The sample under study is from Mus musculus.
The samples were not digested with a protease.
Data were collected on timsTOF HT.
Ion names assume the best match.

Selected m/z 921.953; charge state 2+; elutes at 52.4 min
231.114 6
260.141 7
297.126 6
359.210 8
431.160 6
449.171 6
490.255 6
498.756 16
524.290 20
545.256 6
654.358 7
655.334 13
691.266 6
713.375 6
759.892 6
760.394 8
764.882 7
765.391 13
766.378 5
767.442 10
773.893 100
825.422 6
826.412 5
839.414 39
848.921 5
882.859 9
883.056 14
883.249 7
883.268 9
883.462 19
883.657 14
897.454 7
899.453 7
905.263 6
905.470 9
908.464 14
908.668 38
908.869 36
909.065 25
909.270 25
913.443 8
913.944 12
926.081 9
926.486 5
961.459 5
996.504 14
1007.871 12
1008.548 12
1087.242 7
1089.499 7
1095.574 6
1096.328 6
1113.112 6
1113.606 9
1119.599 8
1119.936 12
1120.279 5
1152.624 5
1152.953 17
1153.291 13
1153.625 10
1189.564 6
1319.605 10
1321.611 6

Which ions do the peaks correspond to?
773.893  b13²⁺
839.414  b14²⁺
524.290  y4
655.334  y5
765.391  b13-NH3²⁺
913.944  precursor-NH3²⁺ M+1
1319.605  b11
359.210  int(VMK)
913.443  precursor-NH3²⁺
1089.499  b9
764.882  b13-H2O²⁺
431.160  b4-H2O
449.171  b4
490.255  int(MKVM)
297.126  y2
545.256  b9²⁺
691.266  b6
1152.624  y9
848.921  y14-NH3²⁺

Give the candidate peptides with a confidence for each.
  [Acetyl]-SSMTQNLREVMKVMF (0.99)

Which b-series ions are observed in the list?
b4, b6, b9, b11, b13 and b14.

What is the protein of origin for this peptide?
Acyl-coenzyme A thioesterase 13 (Acot13, Q9CQR4), residues 2 to 16.

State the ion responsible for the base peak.
The peak at m/z 773.893 comes from b13²⁺, that is, the first 13 residues (SSMTQNLREVMKV), charge 2+.